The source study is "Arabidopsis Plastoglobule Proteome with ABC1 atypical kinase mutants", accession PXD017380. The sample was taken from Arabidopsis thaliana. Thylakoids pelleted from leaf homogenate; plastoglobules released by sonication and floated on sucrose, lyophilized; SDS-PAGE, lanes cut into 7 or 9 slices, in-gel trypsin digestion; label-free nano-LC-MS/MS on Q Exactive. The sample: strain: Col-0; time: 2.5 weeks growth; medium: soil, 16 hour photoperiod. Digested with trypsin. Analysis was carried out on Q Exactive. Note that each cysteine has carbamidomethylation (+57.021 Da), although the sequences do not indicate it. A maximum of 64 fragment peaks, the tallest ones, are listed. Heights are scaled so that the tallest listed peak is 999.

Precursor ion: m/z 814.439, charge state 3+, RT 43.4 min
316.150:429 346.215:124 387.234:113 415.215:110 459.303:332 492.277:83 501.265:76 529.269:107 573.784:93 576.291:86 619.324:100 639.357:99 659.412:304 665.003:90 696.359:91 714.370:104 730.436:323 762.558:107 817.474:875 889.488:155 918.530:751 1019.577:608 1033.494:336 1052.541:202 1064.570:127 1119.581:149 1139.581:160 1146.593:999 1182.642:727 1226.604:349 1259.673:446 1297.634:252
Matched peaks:
m/z 346.215: y3
m/z 659.412: y6
m/z 730.436: y7
m/z 817.474: y8
m/z 918.530: y9
m/z 1019.577: y10
m/z 1182.642: y11
m/z 316.150: b3
m/z 415.215: b4
m/z 529.269: b5
m/z 714.370: b7
m/z 1033.494: b9
m/z 1146.593: b10
m/z 573.784: b10++
m/z 1259.673: b11
m/z 639.357: y12-H2O++
m/z 696.359: b7-H2O
m/z 1139.581: b21-NH3++
m/z 501.265: a5
Peptide: SDLVNGKW[+3.9949]ELIYTTSASILQAK 85%
Formula: C109H177N27O36 | Calculated mass: 2440.2850 Da | Intensity explained: 76% | Bonds covered: 13 of 21 | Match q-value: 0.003 | Stretches of unproven order: S1-L3, G6-K7, W8-E9, S17-L19, Q20-K22